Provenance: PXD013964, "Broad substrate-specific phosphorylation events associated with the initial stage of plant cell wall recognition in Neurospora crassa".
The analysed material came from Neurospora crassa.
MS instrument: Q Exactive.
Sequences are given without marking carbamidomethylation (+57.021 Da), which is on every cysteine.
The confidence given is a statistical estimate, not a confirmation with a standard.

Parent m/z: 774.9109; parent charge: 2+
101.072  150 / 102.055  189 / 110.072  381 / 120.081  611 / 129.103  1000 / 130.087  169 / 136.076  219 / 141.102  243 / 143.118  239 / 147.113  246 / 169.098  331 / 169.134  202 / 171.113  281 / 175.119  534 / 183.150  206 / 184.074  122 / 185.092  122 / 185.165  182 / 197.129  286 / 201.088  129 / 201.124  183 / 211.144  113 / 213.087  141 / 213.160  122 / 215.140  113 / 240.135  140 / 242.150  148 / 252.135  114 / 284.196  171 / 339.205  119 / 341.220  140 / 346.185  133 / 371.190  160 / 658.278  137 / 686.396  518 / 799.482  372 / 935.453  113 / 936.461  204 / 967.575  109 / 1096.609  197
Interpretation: LGLAES[+79.9663]VIGGLLGNR
Confidence in the match: 99%
Other contenders: n/a
PTMs: phosphorylation on S6
Error: -0.0 ppm
Share of listed intensity explained: 34%
Measured neutral mass: 1547.807 Da
Residues the ladder does not order: L1-G2, A4-V7, G9-L12, G13-N14
Identified fragments:
101.072  150 ? / 102.055  189 imm. E / 110.072  381 ? / 120.081  611 ? / 129.103  1000 ? / 130.087  169 ? / 136.076  219 ? / 141.102  243 ? / 143.118  239 a2 / 147.113  246 ? / 169.098  331 ? / 169.134  202 ? / 171.113  281 b2 / 175.119  534 y1 / 183.150  206 ? / 184.074  122 ? / 185.092  122 ? / 185.165  182 ? / 197.129  286 ? / 201.088  129 ? / 201.124  183 ? / 211.144  113 ? / 213.087  141 ? / 213.160  122 ? / 215.140  113 ? / 240.135  140 ? / 242.150  148 int GLA / 252.135  114 ? / 284.196  171 b3 / 339.205  119 ? / 341.220  140 int IGGL / 346.185  133 y3 / 371.190  160 int GLAE / 658.278  137 ? / 686.396  518 y7 / 799.482  372 y8 / 935.453  113 ? / 936.461  204 ? / 967.575  109 y10-H3PO4 / 1096.609  197 y11-H3PO4